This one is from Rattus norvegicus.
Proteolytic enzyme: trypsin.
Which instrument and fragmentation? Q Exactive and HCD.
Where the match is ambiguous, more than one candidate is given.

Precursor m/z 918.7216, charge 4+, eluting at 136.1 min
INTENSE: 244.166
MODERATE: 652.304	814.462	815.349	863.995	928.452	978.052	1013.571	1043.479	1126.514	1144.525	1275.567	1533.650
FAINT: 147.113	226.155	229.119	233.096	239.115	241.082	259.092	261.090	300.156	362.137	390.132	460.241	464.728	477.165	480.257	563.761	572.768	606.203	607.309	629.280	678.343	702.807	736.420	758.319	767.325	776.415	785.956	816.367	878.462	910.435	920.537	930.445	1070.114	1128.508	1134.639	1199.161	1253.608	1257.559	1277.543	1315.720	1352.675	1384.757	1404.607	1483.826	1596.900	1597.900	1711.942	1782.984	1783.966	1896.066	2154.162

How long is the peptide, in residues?
33 residues in total.

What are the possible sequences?
HTIQGDYIDTMEEIADLVGVRPNLLSLAFTDPK 0.99

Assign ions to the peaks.
147.113 y1, 244.166 y2, 460.241 y4, 607.309 y5, 678.343 y6, 878.462 y8, 1315.720 y12, 736.420 y13++, 785.956 y14++, 814.462 y15++, 863.995 y16++, 920.537 y17++, 978.052 y18++, 1013.571 y19++, 1070.114 y20++, 1134.639 y21++, 1199.161 y22++, 239.115 b2, 480.257 b4, 652.304 b6, 928.452 b8, 464.728 b8++, 1043.479 b9, 1144.525 b10, 572.768 b10++, 1275.567 b11, 1404.607 b12, 702.807 b12++, 1533.650 b13, 767.325 b13++, 226.155 y2-H2O, 910.435 b8-H2O, 1126.514 b10-H2O, 563.761 b10-H2O++, 1257.559 b11-H2O, 629.280 b11-H2O++, 758.319 b13-H2O++, 815.349 b14-NH3++, 229.119 internal ID, 233.096 internal TM, 241.082 internal EE-H2O, 259.092 internal EE, 261.090 internal ME, 300.156 internal IAD, 362.137 internal TME, 390.132 internal MEE, 477.165 internal DTME

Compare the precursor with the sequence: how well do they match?
Theoretical m/z = 918.7211, thus error = +0.6 ppm.

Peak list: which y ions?
y1, y2, y4, y5, y6, y8, y12, y13, y14, y15, y16, y17, y18, y19, y20, y21 and y22.

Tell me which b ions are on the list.
b2, b4, b6, b8, b9, b10, b11, b12 and b13.